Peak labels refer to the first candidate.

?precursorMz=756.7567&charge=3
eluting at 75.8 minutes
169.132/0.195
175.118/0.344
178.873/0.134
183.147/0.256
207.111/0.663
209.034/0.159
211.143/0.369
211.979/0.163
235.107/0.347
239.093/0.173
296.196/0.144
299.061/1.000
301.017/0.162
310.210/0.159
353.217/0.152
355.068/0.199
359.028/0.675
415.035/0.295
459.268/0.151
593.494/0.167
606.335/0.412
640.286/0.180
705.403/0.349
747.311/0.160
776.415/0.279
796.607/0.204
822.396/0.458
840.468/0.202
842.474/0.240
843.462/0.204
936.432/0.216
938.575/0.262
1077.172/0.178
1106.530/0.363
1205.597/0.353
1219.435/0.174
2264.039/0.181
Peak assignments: 207.111 is a2, 606.335 is y5, 705.403 is y6, 235.107 is b2, 175.118 is y1, 776.415 is y14^2, 842.474 is y7, 840.468 is y15^2, 459.268 is y4
Match: SFLAGLKPSVQGQLHVFQVGR
Confidence: 0.90
Could also be: nothing close
Mods: none
Theoretical neutral mass: 2267.2539 Da
Error: -2.5 ppm
Intensity explained: 29%
Source protein: 6-phosphogluconolactonase (NITMOv2_0099, A0A0K2GJN2)
Protein's organism: Nitrospira moscoviensis
Order not shown by the fragments: S1-F2, L3-L6, P8-L14, Q18-G20

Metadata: The origin of the sample is Nitrospira moscoviensis. Sample conditions: run type: fraction series; strain: M-1; genome: NZ_CP011801.1; material: cells; medium: NOB mineral salts medium with nitrite; setting: membrane bioreactor, steady state; extract: soluble protein fraction, high pH reversed-phase fractionated; fraction: high pH fraction 8. Digestion: trypsin. The mass spectrometer was Q Exactive.